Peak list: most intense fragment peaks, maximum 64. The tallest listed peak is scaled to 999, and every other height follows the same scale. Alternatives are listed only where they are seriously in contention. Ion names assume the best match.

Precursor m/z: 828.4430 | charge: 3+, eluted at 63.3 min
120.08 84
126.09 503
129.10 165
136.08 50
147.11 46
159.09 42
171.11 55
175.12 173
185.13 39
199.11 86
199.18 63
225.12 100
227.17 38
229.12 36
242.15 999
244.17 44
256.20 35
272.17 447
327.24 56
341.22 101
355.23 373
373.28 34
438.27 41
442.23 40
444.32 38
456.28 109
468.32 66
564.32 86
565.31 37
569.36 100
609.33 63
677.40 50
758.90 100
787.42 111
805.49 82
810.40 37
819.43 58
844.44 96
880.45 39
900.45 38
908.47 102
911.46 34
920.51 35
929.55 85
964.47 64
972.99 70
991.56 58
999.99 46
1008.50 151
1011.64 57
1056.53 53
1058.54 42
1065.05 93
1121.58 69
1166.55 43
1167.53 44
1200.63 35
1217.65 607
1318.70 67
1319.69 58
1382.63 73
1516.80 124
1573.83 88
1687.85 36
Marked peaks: 120.08 = immonium F, 171.11 = int. PT-CO, 175.12 = y1, 185.13 = int. IA, 199.11 = int. PT, 199.18 = int. II-CO, 225.12 = b2-NH3, 227.17 = int. II, 242.15 = b2, 327.24 = a3, 355.23 = b3, 468.32 = b4, 564.32 = y4, 609.33 = y10²⁺, 677.40 = y5, 758.90 = y13²⁺, 787.42 = y14²⁺, 805.49 = y6, 844.44 = y15²⁺, 908.47 = y17²⁺, 964.47 = y18-NH3²⁺, 972.99 = y18²⁺, 991.56 = y8, 999.99 = y19-NH3²⁺, 1008.50 = y19²⁺, 1056.53 = y20-NH3²⁺, 1065.05 = y20²⁺, 1121.58 = y21²⁺, 1200.63 = y10-NH3, 1217.65 = y10, 1318.70 = y11, 1516.80 = y13, 1573.83 = y14, 1687.85 = y15
Rank 1: [+42.0106]-AKIIAEGANGPTTPEADKIFLER (high, 98%)
Modified residues: acetylation on the N-terminus; Calculated mass: 2482.3068 Da; Mass error: +0.2 ppm; Cleavages seen: 15 of 22; Precursor neutral mass: 2482.307 Da

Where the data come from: The sample was obtained from Homo sapiens. Experimental condition: material: liver tissue; method: LC-MS/MS, Q Exactive HF. Enzyme used for proteolysis: trypsin. Fragmentation was carried out by HCD.